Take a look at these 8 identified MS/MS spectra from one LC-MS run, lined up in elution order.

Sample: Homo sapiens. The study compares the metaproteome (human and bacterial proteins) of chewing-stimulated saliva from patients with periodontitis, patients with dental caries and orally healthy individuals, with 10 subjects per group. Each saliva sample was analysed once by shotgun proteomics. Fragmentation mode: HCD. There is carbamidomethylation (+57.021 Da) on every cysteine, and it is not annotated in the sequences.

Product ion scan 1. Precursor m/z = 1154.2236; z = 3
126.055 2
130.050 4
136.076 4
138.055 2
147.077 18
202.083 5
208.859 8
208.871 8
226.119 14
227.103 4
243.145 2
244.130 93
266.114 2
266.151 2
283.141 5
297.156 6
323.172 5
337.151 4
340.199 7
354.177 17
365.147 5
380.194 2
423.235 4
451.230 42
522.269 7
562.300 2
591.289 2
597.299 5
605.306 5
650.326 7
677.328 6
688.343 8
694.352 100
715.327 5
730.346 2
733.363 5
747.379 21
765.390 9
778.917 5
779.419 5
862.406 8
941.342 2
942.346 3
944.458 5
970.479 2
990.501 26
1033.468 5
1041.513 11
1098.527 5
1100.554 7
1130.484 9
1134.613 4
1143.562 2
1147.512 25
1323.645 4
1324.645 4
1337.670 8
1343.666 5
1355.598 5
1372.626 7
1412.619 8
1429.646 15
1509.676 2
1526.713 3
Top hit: PQGPPQQEGNNPQGPPPPAGGNPQQPQAPPAGQPQ via the M+1 peak [90%]
Peak annotations: 147.077 [y1]; 244.130 [y2]; 597.299 [y6]; 694.352 [y7]; 765.390 [y8]; 990.501 [y10]; 1343.666 [y13]; 226.119 [b2]; 283.141 [b3]; 380.194 [b4]; 605.306 [b6]; 733.363 [b7]; 862.406 [b8]; 1033.468 [b10]; 1147.512 [b11]; 1372.626 [b13]; 1429.646 [b14]; 1526.713 [b15]; 130.050 [y1-NH3]; 227.103 [y2-NH3]; 354.177 [y3-H2O]; 677.328 [y7-NH3]; 266.114 [b3-NH3]; 1130.484 [b11-NH3]; 1355.598 [b13-NH3]; 1412.619 [b14-NH3]; 1509.676 [b15-NH3]; 266.151 [int(PPA)]; 297.156 [int(PQA)]; 323.172 [int(PPQ)]; 451.230 [int(PPQQ)]; 562.300 [int(PQAPPA)]; 650.326 [int(PQQPQA)]

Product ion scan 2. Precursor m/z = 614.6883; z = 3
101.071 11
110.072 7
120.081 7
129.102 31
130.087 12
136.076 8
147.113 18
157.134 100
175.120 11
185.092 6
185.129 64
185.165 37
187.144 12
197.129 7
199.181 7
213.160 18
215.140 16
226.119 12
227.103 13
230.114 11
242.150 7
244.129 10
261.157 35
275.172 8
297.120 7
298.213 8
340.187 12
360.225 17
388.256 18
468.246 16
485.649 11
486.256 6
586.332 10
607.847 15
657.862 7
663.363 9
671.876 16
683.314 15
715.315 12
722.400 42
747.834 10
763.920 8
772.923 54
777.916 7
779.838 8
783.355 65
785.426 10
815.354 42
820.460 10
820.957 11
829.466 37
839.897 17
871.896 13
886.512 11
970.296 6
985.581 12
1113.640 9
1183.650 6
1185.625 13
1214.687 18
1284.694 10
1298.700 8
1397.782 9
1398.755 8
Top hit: ALLTTQTQVQREIVNK [99%]
Protein: Cysteine-rich secretory protein 3 (CRISP3, P54108)
Peak annotations: 147.113 [y1]; 261.157 [y2]; 360.225 [y3]; 886.512 [y7]; 985.581 [y8]; 1113.640 [y9]; 1214.687 [y10]; 607.847 [y10²⁺]; 671.876 [y11²⁺]; 722.400 [y12²⁺]; 772.923 [y13²⁺]; 829.466 [y14²⁺]; 185.129 [b2]; 298.213 [b3]; 129.102 [y1-H2O]; 130.087 [y1-NH3]; 244.129 [y2-NH3]; 663.363 [y11-NH3²⁺]; 763.920 [y13-H2O²⁺]; 820.460 [y14-H2O²⁺]; 820.957 [y14-NH3²⁺]; 157.134 [a2]; 185.165 [int(IV-CO)]; 187.144 [int(LT-CO)]; 197.129 [int(LT-H2O)]; 213.160 [int(IV)]; 215.140 [int(LT)]; 230.114 [int(TQ)]; 101.071 [imm. Q]

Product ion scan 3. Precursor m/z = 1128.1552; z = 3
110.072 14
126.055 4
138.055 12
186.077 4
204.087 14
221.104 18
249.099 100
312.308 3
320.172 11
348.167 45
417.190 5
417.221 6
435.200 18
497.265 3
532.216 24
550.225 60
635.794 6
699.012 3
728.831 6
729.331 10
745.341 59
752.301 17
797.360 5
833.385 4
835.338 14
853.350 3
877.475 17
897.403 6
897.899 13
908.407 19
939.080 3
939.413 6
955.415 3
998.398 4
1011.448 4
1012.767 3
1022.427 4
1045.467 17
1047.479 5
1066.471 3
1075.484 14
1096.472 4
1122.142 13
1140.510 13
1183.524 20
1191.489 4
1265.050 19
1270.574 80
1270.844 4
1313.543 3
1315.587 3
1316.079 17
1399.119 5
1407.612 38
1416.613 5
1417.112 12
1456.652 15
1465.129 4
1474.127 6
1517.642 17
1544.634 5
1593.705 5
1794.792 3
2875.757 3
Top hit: QHVSDWTYSEGALDEAHWPQHYPACGGQR [90%]
Protein: Carbonic anhydrase 6 (CA6, P23280)
Peak annotations: 417.221 [y4]; 745.341 [y7]; 908.407 [y8]; 1045.467 [y9]; 1270.574 [y11]; 635.794 [y11²⁺]; 1456.652 [y12]; 728.831 [y12²⁺]; 1593.705 [y13]; 797.360 [y13²⁺]; 897.403 [y15²⁺]; 1011.448 [y17²⁺]; 1075.484 [y19²⁺]; 1183.524 [y21²⁺]; 1265.050 [y22²⁺]; 1315.587 [y23²⁺]; 1066.471 [y19-H2O²⁺]; 249.099 [b2-NH3]; 348.167 [b3-NH3]; 435.200 [b4-NH3]; 550.225 [b5-NH3]; 729.331 [b13-NH3²⁺]; 955.415 [b17-NH3²⁺]; 1096.472 [b19-H2O²⁺]; 1122.142 [p-H2O³⁺]; 110.072 [imm. H]; 897.899 [y15²⁺ iso1]

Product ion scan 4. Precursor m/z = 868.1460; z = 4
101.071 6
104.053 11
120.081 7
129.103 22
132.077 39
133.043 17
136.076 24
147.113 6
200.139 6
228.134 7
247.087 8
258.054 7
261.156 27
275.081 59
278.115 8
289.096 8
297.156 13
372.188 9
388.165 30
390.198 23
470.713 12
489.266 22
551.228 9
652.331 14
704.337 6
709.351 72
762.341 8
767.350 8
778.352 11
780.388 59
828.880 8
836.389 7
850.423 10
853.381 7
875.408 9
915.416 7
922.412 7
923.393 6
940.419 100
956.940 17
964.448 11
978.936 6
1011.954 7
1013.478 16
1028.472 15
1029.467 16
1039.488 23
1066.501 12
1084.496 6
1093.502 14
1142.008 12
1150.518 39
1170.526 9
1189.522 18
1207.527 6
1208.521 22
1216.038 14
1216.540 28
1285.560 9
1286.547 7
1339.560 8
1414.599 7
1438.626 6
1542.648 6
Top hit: NCLYNIDAKPEEPHFVQEDMVCAGYVEGGK [99%]
Protein: Prostasin (PRSS8, Q16651)
Peak annotations: 147.113 [y1]; 261.156 [y3]; 390.198 [y4]; 489.266 [y5]; 652.331 [y6]; 709.351 [y7]; 780.388 [y8]; 940.419 [y9]; 470.713 [y9²⁺]; 1039.488 [y10]; 1170.526 [y11]; 1285.560 [y12]; 1414.599 [y13]; 1542.648 [y14]; 1011.954 [y18²⁺]; 1189.522 [y21²⁺]; 275.081 [b2]; 388.165 [b3]; 551.228 [b4]; 778.352 [b6]; 964.448 [b16²⁺]; 1150.518 [b19²⁺]; 767.350 [b19³⁺]; 1216.038 [b20²⁺]; 129.103 [y1-H2O]; 372.188 [y4-H2O]; 922.412 [y9-H2O]; 923.393 [y9-NH3]; 258.054 [b2-NH3]; 1084.496 [b18-NH3²⁺]; 1142.008 [b19-NH3²⁺]; 1207.527 [b20-NH3²⁺]; 247.087 [a2]; 200.139 [int(AK)]; 228.134 [int(NI)]; 278.115 [int(YN)]; 289.096 [int(CAG)]; 101.071 [imm. Q]; 104.053 [imm. M]; 120.081 [imm. F]; 133.043 [imm. C(cam)]; 136.076 [imm. Y]; 1216.540 [b20²⁺ iso1]

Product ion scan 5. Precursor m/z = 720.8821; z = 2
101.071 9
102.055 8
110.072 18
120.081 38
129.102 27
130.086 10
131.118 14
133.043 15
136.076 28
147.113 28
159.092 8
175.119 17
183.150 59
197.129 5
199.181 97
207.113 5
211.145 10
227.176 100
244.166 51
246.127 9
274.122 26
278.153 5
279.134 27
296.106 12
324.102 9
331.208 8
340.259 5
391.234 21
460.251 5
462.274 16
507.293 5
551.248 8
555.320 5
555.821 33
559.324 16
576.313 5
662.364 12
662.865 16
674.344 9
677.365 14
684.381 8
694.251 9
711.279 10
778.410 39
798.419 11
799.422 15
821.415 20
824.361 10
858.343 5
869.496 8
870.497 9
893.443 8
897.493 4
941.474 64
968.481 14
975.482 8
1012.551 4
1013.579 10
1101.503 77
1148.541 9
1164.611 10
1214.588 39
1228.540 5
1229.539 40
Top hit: LLICYTTNAFPK [99%]
Protein: Rho-related GTP-binding protein RhoG (RHOG, P84095)
Peak annotations: 147.113 [y1]; 244.166 [y2]; 391.234 [y3]; 462.274 [y4]; 576.313 [y5]; 677.365 [y6]; 778.410 [y7]; 941.474 [y8]; 1101.503 [y9]; 1214.588 [y10]; 227.176 [b2]; 340.259 [b3]; 129.102 [y1-H2O]; 130.086 [y1-NH3]; 199.181 [a2]; 246.127 [int(IC-CO)]; 274.122 [int(IC)]; 296.106 [int(CY-CO)]; 324.102 [int(CY)]; 120.081 [imm. F]; 133.043 [imm. C(cam)]; 136.076 [imm. Y]

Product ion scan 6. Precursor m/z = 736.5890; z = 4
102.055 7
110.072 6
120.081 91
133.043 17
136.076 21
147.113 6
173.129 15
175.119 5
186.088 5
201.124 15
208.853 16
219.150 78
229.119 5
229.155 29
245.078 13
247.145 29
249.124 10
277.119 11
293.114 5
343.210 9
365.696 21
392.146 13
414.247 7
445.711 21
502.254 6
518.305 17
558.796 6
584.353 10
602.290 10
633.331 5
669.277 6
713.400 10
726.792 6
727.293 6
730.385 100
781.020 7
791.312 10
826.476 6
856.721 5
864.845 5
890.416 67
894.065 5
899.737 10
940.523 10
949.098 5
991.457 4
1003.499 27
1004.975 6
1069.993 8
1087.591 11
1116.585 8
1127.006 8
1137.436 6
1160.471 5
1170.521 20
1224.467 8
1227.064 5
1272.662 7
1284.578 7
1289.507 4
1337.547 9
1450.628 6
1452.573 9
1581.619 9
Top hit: VFEDLSDEAERDEYELLCPDNTRK [99%]
Protein: Lactotransferrin (LTF, P02788)
Peak annotations: 147.113 [y1]; 518.305 [y4]; 633.331 [y5]; 730.385 [y6]; 365.696 [y6²⁺]; 890.416 [y7]; 445.711 [y7²⁺]; 1003.499 [y8]; 502.254 [y8²⁺]; 1116.585 [y9]; 558.796 [y9²⁺]; 1004.975 [y16²⁺]; 1127.006 [y18²⁺]; 1170.521 [y19²⁺]; 1227.064 [y20²⁺]; 1284.578 [y21²⁺]; 856.721 [y21³⁺]; 899.737 [y22³⁺]; 247.145 [b2]; 219.150 [a2]; 173.129 [int(LS-CO)]; 201.124 [int(LS)]; 229.119 [int(DL)]; 245.078 [int(ED)]; 249.124 [int(FE-CO)]; 277.119 [int(FE)]; 293.114 [int(EY)]; 392.146 [int(FED)]; 102.055 [imm. E]; 120.081 [imm. F]; 133.043 [imm. C(cam)]; 136.076 [imm. Y]

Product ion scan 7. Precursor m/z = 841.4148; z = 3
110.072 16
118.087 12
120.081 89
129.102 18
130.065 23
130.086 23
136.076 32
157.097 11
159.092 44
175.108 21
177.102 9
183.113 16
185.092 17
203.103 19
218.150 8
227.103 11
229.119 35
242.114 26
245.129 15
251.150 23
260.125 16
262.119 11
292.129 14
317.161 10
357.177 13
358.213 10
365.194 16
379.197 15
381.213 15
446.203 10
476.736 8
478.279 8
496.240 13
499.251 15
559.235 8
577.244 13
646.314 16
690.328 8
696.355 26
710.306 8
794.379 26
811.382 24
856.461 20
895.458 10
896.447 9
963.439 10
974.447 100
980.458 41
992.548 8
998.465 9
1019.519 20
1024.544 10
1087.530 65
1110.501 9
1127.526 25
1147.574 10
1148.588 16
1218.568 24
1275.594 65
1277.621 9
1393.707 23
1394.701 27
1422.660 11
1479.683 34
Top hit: RTHFGGGKTTGFGMIYDSLDYAK [99%]
Protein: Small ribosomal subunit protein eS24 (RPS24, P62847)
Peak annotations: 218.150 [y2]; 381.213 [y3]; 496.240 [y4]; 696.355 [y6]; 811.382 [y7]; 974.447 [y8]; 1087.530 [y9]; 1218.568 [y10]; 1275.594 [y11]; 1422.660 [y12]; 1479.683 [y13]; 357.177 [b7²⁺]; 129.102 [y1-H2O]; 130.086 [y1-NH3]; 175.108 [int(TT-CO)]; 185.092 [int(TT-H2O)]; 203.103 [int(TT)]; 229.119 [int(LD)]; 242.114 [int(TTG-H2O)]; 260.125 [int(TTG)]; 262.119 [int(FGG)]; 110.072 [imm. H]; 120.081 [imm. F]; 136.076 [imm. Y]

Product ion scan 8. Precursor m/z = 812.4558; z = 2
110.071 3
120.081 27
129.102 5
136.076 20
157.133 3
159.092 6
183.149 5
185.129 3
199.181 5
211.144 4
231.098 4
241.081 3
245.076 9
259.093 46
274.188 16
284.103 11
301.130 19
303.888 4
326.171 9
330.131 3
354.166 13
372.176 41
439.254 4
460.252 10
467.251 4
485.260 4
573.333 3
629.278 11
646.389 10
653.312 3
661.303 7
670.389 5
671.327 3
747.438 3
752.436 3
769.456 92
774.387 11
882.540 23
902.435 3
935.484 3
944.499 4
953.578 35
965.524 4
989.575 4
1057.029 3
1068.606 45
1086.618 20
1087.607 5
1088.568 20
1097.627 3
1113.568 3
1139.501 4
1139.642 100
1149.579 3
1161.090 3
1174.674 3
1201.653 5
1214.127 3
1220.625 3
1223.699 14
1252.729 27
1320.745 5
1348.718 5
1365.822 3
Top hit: EELIADALPVLADRV [99%]
Protein: Plakophilin-1 (PKP1, Q13835)
Peak annotations: 274.188 [y2]; 460.252 [y4]; 573.333 [y5]; 769.456 [y7]; 882.540 [y8]; 953.578 [y9]; 1068.606 [y10]; 1139.642 [y11]; 1252.729 [y12]; 1365.822 [y13]; 259.093 [b2]; 372.176 [b3]; 485.260 [b4]; 671.327 [b6]; 752.436 [y7-NH3]; 241.081 [b2-H2O]; 354.166 [b3-H2O]; 467.251 [b4-H2O]; 653.312 [b6-H2O]; 231.098 [a2]; 157.133 [int(IA-CO)]; 183.149 [int(LP-CO)]; 185.129 [int(IA)]; 211.144 [int(LP)]